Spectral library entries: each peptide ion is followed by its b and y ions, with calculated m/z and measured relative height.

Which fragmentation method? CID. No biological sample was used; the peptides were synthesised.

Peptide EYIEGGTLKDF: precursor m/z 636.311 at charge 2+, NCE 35
BEGIN PEAKS
{"mz": 281.113, "i": 656} "y2"
{"mz": 293.113, "i": 179} "b2"
{"mz": 312.174, "i": 1} "y5++"
{"mz": 406.197, "i": 89} "b3"
{"mz": 409.208, "i": 429} "y3"
{"mz": 433.716, "i": 23} "y8++"
{"mz": 490.258, "i": 168} "y9++"
{"mz": 496.258, "i": 9} "b9++"
{"mz": 522.292, "i": 226} "y4"
{"mz": 535.240, "i": 180} "b4"
{"mz": 553.772, "i": 258} "b10++"
{"mz": 592.261, "i": 32} "b5"
{"mz": 623.340, "i": 131} "y5"
{"mz": 649.283, "i": 13} "b6"
{"mz": 680.361, "i": 213} "y6"
{"mz": 737.383, "i": 1000} "y7"
{"mz": 750.330, "i": 51} "b7"
{"mz": 863.415, "i": 229} "b8"
{"mz": 866.425, "i": 789} "y8"
{"mz": 979.509, "i": 321} "y9"
{"mz": 991.509, "i": 481} "b9"
{"mz": 1106.536, "i": 254} "b10"
{"mz": 1142.573, "i": 4} "y10"
END PEAKS

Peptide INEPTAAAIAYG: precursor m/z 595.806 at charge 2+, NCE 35
BEGIN PEAKS
{"mz": 228.134, "i": 14} "b2"
{"mz": 239.103, "i": 255} "y2"
{"mz": 310.140, "i": 276} "y3"
{"mz": 357.177, "i": 57} "b3"
{"mz": 423.224, "i": 552} "y4"
{"mz": 454.230, "i": 30} "b4"
{"mz": 494.261, "i": 825} "y5"
{"mz": 555.277, "i": 100} "b5"
{"mz": 565.298, "i": 377} "y6"
{"mz": 626.314, "i": 241} "b6"
{"mz": 636.335, "i": 38} "y7"
{"mz": 697.352, "i": 915} "b7"
{"mz": 737.383, "i": 19} "y8"
{"mz": 768.389, "i": 1000} "b8"
{"mz": 834.436, "i": 118} "y9"
{"mz": 881.473, "i": 573} "b9"
{"mz": 952.510, "i": 565} "b10"
{"mz": 963.478, "i": 14} "y10"
{"mz": 1077.521, "i": 7} "y11"
{"mz": 1115.573, "i": 2} "b11"
END PEAKS

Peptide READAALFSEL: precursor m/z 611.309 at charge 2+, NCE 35
BEGIN PEAKS
{"mz": 261.145, "i": 59} "y2"
{"mz": 272.130, "i": 1} "b5++"
{"mz": 286.151, "i": 7} "b2"
{"mz": 307.648, "i": 1} "b6++"
{"mz": 348.177, "i": 272} "y3"
{"mz": 357.188, "i": 13} "b3"
{"mz": 364.190, "i": 99} "b7++"
{"mz": 437.725, "i": 545} "b8++"
{"mz": 472.215, "i": 319} "b4"
{"mz": 481.241, "i": 148} "b9++"
{"mz": 495.245, "i": 505} "y4"
{"mz": 543.252, "i": 115} "b5"
{"mz": 545.762, "i": 787} "b10++"
{"mz": 614.289, "i": 19} "b6"
{"mz": 679.366, "i": 53} "y6"
{"mz": 727.373, "i": 1000} "b7"
{"mz": 750.403, "i": 14} "y7"
{"mz": 865.430, "i": 9} "y8"
{"mz": 874.442, "i": 765} "b8"
{"mz": 936.467, "i": 5} "y9"
{"mz": 961.474, "i": 228} "b9"
{"mz": 1090.516, "i": 119} "b10"
END PEAKS

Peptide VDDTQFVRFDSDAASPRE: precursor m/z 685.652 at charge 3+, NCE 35
BEGIN PEAKS
{"mz": 201.111, "i": 1} "y3++"
{"mz": 215.103, "i": 20} "b2"
{"mz": 280.145, "i": 1} "y5++"
{"mz": 304.162, "i": 8} "y2"
{"mz": 330.130, "i": 29} "b3"
{"mz": 373.177, "i": 7} "y7++"
{"mz": 401.214, "i": 208} "y3"
{"mz": 416.693, "i": 19} "y8++"
{"mz": 431.177, "i": 60} "b4"
{"mz": 474.207, "i": 13} "y9++"
{"mz": 481.241, "i": 46} "b8++"
{"mz": 488.246, "i": 555} "y4"
{"mz": 547.741, "i": 34} "y10++"
{"mz": 554.775, "i": 33} "b9++"
{"mz": 559.236, "i": 646} "b5"
{"mz": 559.283, "i": 646} "y5"
{"mz": 612.288, "i": 314} "b10++"
{"mz": 625.792, "i": 617} "y11++"
{"mz": 630.321, "i": 259} "y6"
{"mz": 655.804, "i": 76} "b11++"
{"mz": 675.326, "i": 79} "y12++"
{"mz": 706.304, "i": 93} "b6"
{"mz": 713.318, "i": 288} "b12++"
{"mz": 745.348, "i": 155} "y7"
{"mz": 748.836, "i": 1000} "b13++"
{"mz": 748.860, "i": 1000} "y13++"
{"mz": 784.355, "i": 570} "b14++"
{"mz": 805.373, "i": 205} "b7"
{"mz": 812.889, "i": 219} "y14++"
{"mz": 827.871, "i": 234} "b15++"
{"mz": 832.380, "i": 205} "y8"
{"mz": 863.413, "i": 165} "y15++"
{"mz": 876.397, "i": 20} "b16++"
{"mz": 920.927, "i": 410} "y16++"
{"mz": 947.406, "i": 48} "y9"
{"mz": 954.448, "i": 62} "b17++"
{"mz": 961.474, "i": 76} "b8"
{"mz": 978.440, "i": 167} "y17++"
{"mz": 1094.475, "i": 38} "y10"
{"mz": 1108.542, "i": 18} "b9"
{"mz": 1223.569, "i": 30} "b10"
{"mz": 1250.576, "i": 2} "y11"
{"mz": 1310.601, "i": 10} "b11"
{"mz": 1425.628, "i": 4} "b12"
{"mz": 1496.665, "i": 1} "b13"
{"mz": 1496.713, "i": 1} "y13"
{"mz": 1567.702, "i": 1} "b14"
END PEAKS

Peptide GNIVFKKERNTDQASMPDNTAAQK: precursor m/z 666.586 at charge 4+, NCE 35
BEGIN PEAKS
{"mz": 209.126, "i": 1} "y4++"
{"mz": 275.171, "i": 4} "y2"
{"mz": 285.156, "i": 31} "b3"
{"mz": 316.672, "i": 3} "y6++"
{"mz": 346.208, "i": 14} "y3"
{"mz": 358.214, "i": 2} "b9+++"
{"mz": 374.185, "i": 1} "y7++"
{"mz": 384.224, "i": 17} "b4"
{"mz": 394.245, "i": 1} "b7++"
{"mz": 396.228, "i": 1} "b10+++"
{"mz": 417.246, "i": 24} "y4"
{"mz": 422.712, "i": 527} "y8++"
{"mz": 429.910, "i": 1} "b11+++"
{"mz": 458.766, "i": 1} "b8++"
{"mz": 468.253, "i": 3} "b12+++"
{"mz": 488.232, "i": 101} "y9++"
{"mz": 510.939, "i": 4} "b13+++"
{"mz": 518.293, "i": 18} "y5"
{"mz": 531.748, "i": 17} "y10++"
{"mz": 534.618, "i": 22} "b14+++"
{"mz": 536.817, "i": 6} "b9++"
{"mz": 567.266, "i": 8} "y11++"
{"mz": 593.838, "i": 4} "b10++"
{"mz": 626.287, "i": 4} "y17+++"
{"mz": 631.296, "i": 7} "y12++"
{"mz": 632.336, "i": 43} "y6"
{"mz": 639.660, "i": 14} "b17+++"
{"mz": 644.362, "i": 3} "b11++"
{"mz": 659.388, "i": 2} "b6"
{"mz": 668.985, "i": 1} "y18+++"
{"mz": 678.002, "i": 22} "b18+++"
{"mz": 688.809, "i": 2} "y13++"
{"mz": 701.875, "i": 17} "b12++"
{"mz": 711.683, "i": 9} "y19+++"
{"mz": 716.016, "i": 38} "b19+++"
{"mz": 739.333, "i": 4} "y14++"
{"mz": 747.363, "i": 63} "y7"
{"mz": 749.699, "i": 45} "b20+++"
{"mz": 760.706, "i": 40} "y20+++"
{"mz": 765.905, "i": 9} "b13++"
{"mz": 773.378, "i": 24} "b21+++"
{"mz": 793.729, "i": 19} "y21+++"
{"mz": 796.354, "i": 3} "y15++"
{"mz": 801.423, "i": 47} "b14++"
{"mz": 831.424, "i": 8} "y22+++"
{"mz": 844.416, "i": 913} "y8"
{"mz": 869.438, "i": 1} "y23+++"
{"mz": 874.405, "i": 7} "y16++"
{"mz": 910.460, "i": 1000} "b16++"
{"mz": 916.525, "i": 5} "b8"
{"mz": 975.456, "i": 30} "y9"
{"mz": 1016.499, "i": 11} "b18++"
{"mz": 1062.488, "i": 14} "y10"
{"mz": 1072.626, "i": 2} "b9"
{"mz": 1073.521, "i": 4} "b19++"
{"mz": 1124.045, "i": 1} "b20++"
{"mz": 1133.526, "i": 2} "y11"
{"mz": 1186.669, "i": 2} "b10"
{"mz": 1195.082, "i": 1} "b22++"
{"mz": 1261.584, "i": 1} "y12"
{"mz": 1402.744, "i": 1} "b12"
END PEAKS

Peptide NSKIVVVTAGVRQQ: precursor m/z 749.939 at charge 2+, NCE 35
BEGIN PEAKS
{"mz": 275.135, "i": 32} "y2"
{"mz": 330.177, "i": 96} "b3"
{"mz": 380.209, "i": 7} "y7++"
{"mz": 421.261, "i": 8} "b8++"
{"mz": 431.236, "i": 335} "y3"
{"mz": 443.261, "i": 300} "b4"
{"mz": 479.277, "i": 14} "y9++"
{"mz": 485.290, "i": 12} "b10++"
{"mz": 530.305, "i": 177} "y4"
{"mz": 542.330, "i": 295} "b5"
{"mz": 585.354, "i": 60} "y11++"
{"mz": 587.326, "i": 758} "y5"
{"mz": 612.875, "i": 64} "b12++"
{"mz": 641.398, "i": 384} "b6"
{"mz": 649.401, "i": 284} "y12++"
{"mz": 658.363, "i": 411} "y6"
{"mz": 676.904, "i": 643} "b13++"
{"mz": 692.917, "i": 132} "y13++"
{"mz": 740.466, "i": 306} "b7"
{"mz": 759.411, "i": 776} "y7"
{"mz": 841.514, "i": 215} "b8"
{"mz": 858.479, "i": 826} "y8"
{"mz": 912.551, "i": 374} "b9"
{"mz": 957.548, "i": 833} "y9"
{"mz": 969.573, "i": 135} "b10"
{"mz": 1056.616, "i": 1000} "y10"
{"mz": 1068.641, "i": 311} "b11"
{"mz": 1169.700, "i": 371} "y11"
{"mz": 1224.742, "i": 250} "b12"
{"mz": 1297.795, "i": 12} "y12"
{"mz": 1352.801, "i": 98} "b13"
END PEAKS

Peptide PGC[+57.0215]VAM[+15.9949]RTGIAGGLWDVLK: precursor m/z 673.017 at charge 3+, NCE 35
BEGIN PEAKS
{"mz": 237.650, "i": 2} "y4++"
{"mz": 260.197, "i": 78} "y2"
{"mz": 315.112, "i": 231} "b3"
{"mz": 330.689, "i": 6} "y5++"
{"mz": 359.265, "i": 165} "y3"
{"mz": 387.231, "i": 65} "y6++"
{"mz": 394.681, "i": 112} "b7++"
{"mz": 414.181, "i": 123} "b4"
{"mz": 444.253, "i": 30} "y8++"
{"mz": 445.205, "i": 93} "b8++"
{"mz": 473.715, "i": 246} "b9++"
{"mz": 474.292, "i": 188} "y4"
{"mz": 479.771, "i": 43} "y9++"
{"mz": 485.218, "i": 108} "b5"
{"mz": 530.257, "i": 825} "b10++"
{"mz": 536.313, "i": 29} "y10++"
{"mz": 564.824, "i": 51} "y11++"
{"mz": 565.776, "i": 893} "b11++"
{"mz": 594.287, "i": 239} "b12++"
{"mz": 622.797, "i": 120} "b13++"
{"mz": 632.253, "i": 76} "b6"
{"mz": 660.372, "i": 374} "y5"
{"mz": 679.339, "i": 90} "b14++"
{"mz": 693.399, "i": 161} "y13++"
{"mz": 766.916, "i": 147} "y14++"
{"mz": 772.379, "i": 104} "b15++"
{"mz": 773.456, "i": 138} "y6"
{"mz": 788.354, "i": 60} "b7"
{"mz": 802.435, "i": 972} "y15++"
{"mz": 829.893, "i": 415} "b16++"
{"mz": 830.477, "i": 761} "y7"
{"mz": 851.969, "i": 623} "y16++"
{"mz": 879.427, "i": 304} "b17++"
{"mz": 887.499, "i": 1000} "y8"
{"mz": 889.402, "i": 98} "b8"
{"mz": 931.984, "i": 545} "y17++"
{"mz": 935.969, "i": 92} "b18++"
{"mz": 946.423, "i": 109} "b9"
{"mz": 958.536, "i": 834} "y9"
{"mz": 960.495, "i": 801} "y18++"
{"mz": 1059.507, "i": 94} "b10"
{"mz": 1071.620, "i": 54} "y10"
{"mz": 1128.641, "i": 79} "y11"
{"mz": 1130.545, "i": 56} "b11"
{"mz": 1187.566, "i": 13} "b12"
{"mz": 1229.689, "i": 14} "y12"
{"mz": 1244.587, "i": 9} "b13"
{"mz": 1357.672, "i": 7} "b14"
{"mz": 1385.790, "i": 3} "y13"
{"mz": 1603.862, "i": 1} "y15"
END PEAKS

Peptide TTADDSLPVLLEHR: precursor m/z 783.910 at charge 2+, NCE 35
BEGIN PEAKS
{"mz": 274.140, "i": 2} "b3"
{"mz": 312.178, "i": 74} "y2"
{"mz": 389.167, "i": 24} "b4"
{"mz": 432.259, "i": 21} "y7++"
{"mz": 441.220, "i": 106} "y3"
{"mz": 504.194, "i": 44} "b5"
{"mz": 532.317, "i": 17} "y9++"
{"mz": 554.305, "i": 137} "y4"
{"mz": 589.830, "i": 52} "y10++"
{"mz": 591.226, "i": 25} "b6"
{"mz": 647.344, "i": 35} "y11++"
{"mz": 667.389, "i": 133} "y5"
{"mz": 682.862, "i": 111} "y12++"
{"mz": 704.310, "i": 85} "b7"
{"mz": 733.386, "i": 28} "y13++"
{"mz": 766.457, "i": 89} "y6"
{"mz": 801.362, "i": 3} "b8"
{"mz": 863.510, "i": 1000} "y7"
{"mz": 900.431, "i": 17} "b9"
{"mz": 976.594, "i": 93} "y8"
{"mz": 1013.515, "i": 22} "b10"
{"mz": 1063.626, "i": 128} "y9"
{"mz": 1126.599, "i": 16} "b11"
{"mz": 1178.653, "i": 52} "y10"
{"mz": 1255.642, "i": 10} "b12"
{"mz": 1293.680, "i": 28} "y11"
{"mz": 1364.717, "i": 27} "y12"
{"mz": 1392.701, "i": 22} "b13"
{"mz": 1465.765, "i": 1} "y13"
END PEAKS